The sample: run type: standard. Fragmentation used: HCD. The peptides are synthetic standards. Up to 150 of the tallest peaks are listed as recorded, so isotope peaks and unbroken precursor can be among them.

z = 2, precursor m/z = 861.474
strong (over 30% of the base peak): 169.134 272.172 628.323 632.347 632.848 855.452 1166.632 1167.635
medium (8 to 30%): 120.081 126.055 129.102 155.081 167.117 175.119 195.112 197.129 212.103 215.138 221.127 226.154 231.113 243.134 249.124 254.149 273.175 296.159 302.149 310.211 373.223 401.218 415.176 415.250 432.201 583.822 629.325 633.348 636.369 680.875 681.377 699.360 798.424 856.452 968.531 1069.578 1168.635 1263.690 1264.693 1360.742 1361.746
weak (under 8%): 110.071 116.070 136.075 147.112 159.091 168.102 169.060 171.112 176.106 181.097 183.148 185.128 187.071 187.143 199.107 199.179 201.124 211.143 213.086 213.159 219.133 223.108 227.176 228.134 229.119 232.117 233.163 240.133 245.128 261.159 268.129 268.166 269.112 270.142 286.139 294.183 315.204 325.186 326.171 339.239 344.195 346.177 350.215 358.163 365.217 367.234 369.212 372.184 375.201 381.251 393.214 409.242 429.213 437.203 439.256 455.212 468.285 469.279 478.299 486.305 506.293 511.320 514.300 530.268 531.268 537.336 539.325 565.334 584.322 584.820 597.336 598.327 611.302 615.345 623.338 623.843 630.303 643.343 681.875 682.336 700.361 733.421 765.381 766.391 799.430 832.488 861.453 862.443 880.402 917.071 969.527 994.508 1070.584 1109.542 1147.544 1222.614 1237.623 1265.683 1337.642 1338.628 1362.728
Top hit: FTIPPPTLGVAPVPC(cam)R
Chance of being right: 0.99
Modified residues: carbamidomethylation on C15
Formula: C80H128N20O20S
Share of listed intensity explained: 66%
Precursor neutral mass: 1720.933 Da
Interpreted peaks: Imm-F 120.081, internal-PP-CO 167.117, internal-PV-CO 169.134, internal-LG 171.112, y1 175.119, internal-PT-H2O 181.097, internal-IP-CO 183.148, internal-TI-CO 187.143, internal-PP 195.112, internal-PV 197.129, internal-PT 199.107, internal-IP 211.143, internal-TI 215.138, a2 221.127, internal-GVA 228.134, b2-H2O 231.113, b2-H2O isotope 232.117, b2 249.124, internal-VAP 268.166, internal-PVP 294.183, internal-PPT 296.159, internal-GVAP 325.186, b3-H2O 344.195, internal-APVP 365.217, internal-VAPV 367.234, internal-PTLG 369.212, internal-PPPT 393.214, internal-TIPP 409.242, y3-NH3 415.176, y3 432.201, internal-PPPTL 506.293, internal-PPTLGV 565.334, y11++ 583.822, y11++ isotope 584.322, y11++ 2nd isotope 584.820, y5-NH3 611.302, y12-H2O++ 623.338, y12-H2O++ isotope 623.843, y5 628.323, y5 isotope 629.325, y12++ 632.347, y12++ isotope 632.848, y12++ 2nd isotope 633.348, y13++ 680.875, y13++ isotope 681.377, y13++ 2nd isotope 681.875, y6-NH3 682.336, y6 699.360, y6 isotope 700.361, y7 798.424, y7 isotope 799.430, y8 855.452, y8 isotope 856.452, y9 968.531, y9 isotope 969.527, y10 1069.578, y10 isotope 1070.584, y11 1166.632, y11 isotope 1167.635, y11 2nd isotope 1168.635, y12 1263.690, y12 isotope 1264.693, y13 1360.742, y13 isotope 1361.746